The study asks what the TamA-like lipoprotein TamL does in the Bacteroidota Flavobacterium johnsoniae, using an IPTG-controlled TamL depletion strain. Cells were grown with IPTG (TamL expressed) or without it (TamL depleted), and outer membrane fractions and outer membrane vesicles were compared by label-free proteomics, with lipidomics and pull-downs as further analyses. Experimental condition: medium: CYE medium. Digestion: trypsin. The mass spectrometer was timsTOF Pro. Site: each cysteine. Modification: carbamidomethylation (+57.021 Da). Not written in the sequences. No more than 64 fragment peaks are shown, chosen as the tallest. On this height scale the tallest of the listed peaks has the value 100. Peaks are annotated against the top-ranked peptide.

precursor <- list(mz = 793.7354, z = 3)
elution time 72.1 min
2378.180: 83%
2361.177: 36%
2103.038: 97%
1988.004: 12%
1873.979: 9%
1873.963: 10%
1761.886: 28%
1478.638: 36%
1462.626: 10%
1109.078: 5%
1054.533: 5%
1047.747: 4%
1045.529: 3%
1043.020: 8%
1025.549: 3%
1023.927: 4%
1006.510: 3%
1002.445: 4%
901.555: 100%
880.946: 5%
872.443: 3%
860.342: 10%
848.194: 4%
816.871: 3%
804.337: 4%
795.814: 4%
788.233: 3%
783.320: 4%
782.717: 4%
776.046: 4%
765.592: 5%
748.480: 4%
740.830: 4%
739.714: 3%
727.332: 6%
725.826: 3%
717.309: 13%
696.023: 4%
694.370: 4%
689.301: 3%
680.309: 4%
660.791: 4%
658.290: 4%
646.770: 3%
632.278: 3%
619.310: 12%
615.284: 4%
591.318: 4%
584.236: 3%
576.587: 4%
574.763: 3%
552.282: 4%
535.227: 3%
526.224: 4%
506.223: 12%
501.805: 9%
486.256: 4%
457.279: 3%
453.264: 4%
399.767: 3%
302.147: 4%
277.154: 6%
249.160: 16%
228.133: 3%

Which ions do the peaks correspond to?
901.555 [y8]; 501.805 [y9++ +T]; 880.946 [y16++]; 1873.963 [y17 +I]; 1988.004 [y18 +N]; 2103.038 [y19 +D]; 277.154 [b2 +YI]; 506.223 [b4 +DN]; 619.310 [b5 +I]; 574.763 [b9++]; 632.278 [b10++ +D]; 660.791 [b11++ +G]; 689.301 [b12++ +G]; 1478.638 [b13 +T]; 816.871 [b15++ +PG]; 872.443 [y16-NH3++]; 1043.020 [y19-H2O++]; 1002.445 [b8-NH3]; 249.160 [a2]; 591.318 [a5]; 228.133 [NI internal]

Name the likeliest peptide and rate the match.
#1 YIDNIEDREDGGTPGFLQVIK | very strong, 99%

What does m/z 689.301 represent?
The signal at m/z 689.301 is annotated b12++: the first 12 residues (YIDNIEDREDGG), charge 2+.

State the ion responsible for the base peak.
Assignment for m/z 901.555: y8, i.e. the last 8 residues (PGFLQVIK), charge 1+.

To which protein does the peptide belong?
Selenocysteine lyase (BKM63_18355, A0A1J7C563), residues 297 to 317 (other genes whose proteins hold it: 1).

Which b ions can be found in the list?
b2, b4, b5, b9, b10, b11, b12, b13 and b15.